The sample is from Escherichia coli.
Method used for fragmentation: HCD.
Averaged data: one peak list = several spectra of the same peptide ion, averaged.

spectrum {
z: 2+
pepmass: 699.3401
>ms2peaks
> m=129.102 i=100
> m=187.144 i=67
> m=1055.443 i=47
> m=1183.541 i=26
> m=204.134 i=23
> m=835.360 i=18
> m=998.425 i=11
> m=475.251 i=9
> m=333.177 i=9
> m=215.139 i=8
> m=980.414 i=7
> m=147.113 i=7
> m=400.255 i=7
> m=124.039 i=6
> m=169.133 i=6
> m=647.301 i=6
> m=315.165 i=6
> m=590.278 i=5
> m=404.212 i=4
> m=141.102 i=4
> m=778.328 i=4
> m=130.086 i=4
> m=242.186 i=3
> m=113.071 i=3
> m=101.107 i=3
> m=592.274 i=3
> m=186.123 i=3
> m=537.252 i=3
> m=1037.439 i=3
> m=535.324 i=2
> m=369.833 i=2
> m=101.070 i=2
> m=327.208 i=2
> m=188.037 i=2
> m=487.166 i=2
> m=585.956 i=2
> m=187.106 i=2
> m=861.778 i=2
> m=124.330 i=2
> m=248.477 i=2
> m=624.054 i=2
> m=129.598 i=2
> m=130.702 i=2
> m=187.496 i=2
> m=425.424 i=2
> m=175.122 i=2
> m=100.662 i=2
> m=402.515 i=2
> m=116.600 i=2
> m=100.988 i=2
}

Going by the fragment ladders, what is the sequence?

Charge 2+ and m/z 699.3401 put the neutral mass of the precursor at 1396.666 Da.

y series, read from the C-terminus, beginning at water plus a proton (19.018):
y1 147.113: +128.095 = K
y2 204.134: +57.021 = G
y3 333.177: +129.043 = E
y4 404.212: +71.035 = A
y5 475.251: +71.039 = A
y6 590.278: +115.027 = D
y7 647.301: +57.023 = G
y9 835.360: +188.059 = tentatively G + M, order unknown
y10 998.425: +163.065 = Y
y11 1055.443: +57.018 = G
y12 1183.541: +128.098 = K
Last y ion to whole peptide (MH+): 214.13 = tentatively L/I + T, order unknown

b ions in order from the N-terminus, measured from a proton (1.007):
b2 215.139: +214.132 = tentatively L/I + T, order unknown
b4 400.255: +185.116 = tentatively G + K, order unknown

Reading, N- to C-terminus: [gap 214.132]KGY[gap 188.059]GDAAEGK (unresolved stretches are given as masses).

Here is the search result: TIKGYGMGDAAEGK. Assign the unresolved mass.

Gap 214.132 -> TI (214.132)
Gap 188.059 -> GM (188.062)
The whole peptide comes to 1396.666 Da, against 1396.666 measured.

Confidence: very high
Fragment annotation: 101.107 = imm(K); 129.102 = y1-H2O; 130.086 = y1-NH3; 147.113 = y1; 186.123 = y2-H2O; 187.106 = y2-NH3; 187.144 = a2; 204.134 = y2; 215.139 = b2; 242.186 = int(IK); 315.165 = y3-H2O; 333.177 = y3; 400.255 = b4; 404.212 = y4; 475.251 = y5; 590.278 = y6; 592.274 = y12++; 647.301 = y7; 835.360 = y9; 980.414 = y10-H2O; 998.425 = y10; 1037.439 = y11-H2O; 1055.443 = y11; 1183.541 = y12